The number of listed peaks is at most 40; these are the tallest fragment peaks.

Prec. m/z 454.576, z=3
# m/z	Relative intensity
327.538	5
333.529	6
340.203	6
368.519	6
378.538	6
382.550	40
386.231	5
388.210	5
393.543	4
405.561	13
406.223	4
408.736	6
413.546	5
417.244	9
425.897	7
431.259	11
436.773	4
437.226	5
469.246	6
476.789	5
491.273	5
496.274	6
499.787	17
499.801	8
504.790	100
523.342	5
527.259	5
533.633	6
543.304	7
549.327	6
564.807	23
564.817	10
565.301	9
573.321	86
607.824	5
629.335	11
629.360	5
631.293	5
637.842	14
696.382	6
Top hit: SEHGVRVQRFF (fairly confident)
Elemental formula: C61H92N20O16
Bonds covered: 4 of 10
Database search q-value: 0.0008
Protein: Succinate--CoA ligase [GDP-forming] subunit beta, mitochondrial (Suclg2, Q9Z2I8)
Location: 51-61
Species: Mus musculus
Precursor neutral mass: 1360.706 Da
Residues the ladder does not order: G4-R6, V7-F11
Interpreted peaks:
mz,ion
382.550,y(9)^3
496.274,y(8)-NH3^2
504.790,y(8)^2
564.807,y(9)-NH3^2
573.321,y(9)^2
629.335,y(10)-NH3^2
637.842,y(10)^2
696.382,y(5)

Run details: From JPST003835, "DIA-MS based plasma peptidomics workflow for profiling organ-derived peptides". The sample analysed here came from Mus musculus. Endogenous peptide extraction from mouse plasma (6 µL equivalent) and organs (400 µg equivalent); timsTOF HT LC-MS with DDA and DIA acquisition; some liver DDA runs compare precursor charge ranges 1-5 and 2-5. Experimental condition: material: liver; extract: endogenous peptide extract. The spectra come from peptides that were not subjected to protease digestion. What were the spectra measured on? timsTOF HT.